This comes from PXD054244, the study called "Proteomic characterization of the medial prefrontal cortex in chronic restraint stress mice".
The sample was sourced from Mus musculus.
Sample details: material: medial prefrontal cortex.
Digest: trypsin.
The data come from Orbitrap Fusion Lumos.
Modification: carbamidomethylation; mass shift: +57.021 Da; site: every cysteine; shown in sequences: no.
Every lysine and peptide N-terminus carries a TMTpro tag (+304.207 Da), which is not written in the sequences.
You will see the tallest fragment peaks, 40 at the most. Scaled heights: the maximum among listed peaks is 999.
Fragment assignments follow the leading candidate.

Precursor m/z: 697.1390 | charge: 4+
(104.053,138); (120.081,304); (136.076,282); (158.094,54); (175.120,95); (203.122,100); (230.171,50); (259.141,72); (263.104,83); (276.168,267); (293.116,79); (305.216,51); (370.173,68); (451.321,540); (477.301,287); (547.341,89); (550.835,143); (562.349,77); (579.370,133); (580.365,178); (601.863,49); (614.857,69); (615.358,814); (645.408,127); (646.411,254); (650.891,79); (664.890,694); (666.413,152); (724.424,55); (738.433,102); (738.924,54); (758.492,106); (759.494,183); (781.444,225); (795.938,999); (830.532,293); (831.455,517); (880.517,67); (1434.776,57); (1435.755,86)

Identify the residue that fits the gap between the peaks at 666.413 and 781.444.
Subtraction gives 115.031, which matches the residue mass of aspartate (D) (115.027).

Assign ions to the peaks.
451.32 y1 +K
666.41 y3 +SQ
781.44 y4 +D
880.52 y5 +V
477.30 b3^2 +KTD
550.84 b4^2 +F
615.36 b5^2 +E
664.89 b6^2 +V
738.43 b7^2 +F
795.94 b8^2 +D
831.46 b9^2 +A
562.35 y2-NH3
263.10 internal DF
104.05 immonium M
120.08 immonium F
305.22 cleaved tag

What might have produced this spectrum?
1) KTDFEVFDALMVDSQK (99%)

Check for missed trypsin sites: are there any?
1 in total, after K1.

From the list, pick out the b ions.
b3, b4, b5, b6, b7, b8 and b9.

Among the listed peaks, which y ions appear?
y1, y3, y4 and y5.

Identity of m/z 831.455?
m/z 831.455: b9^2, the first 9 residues (KTDFEVFDA), charge 2+.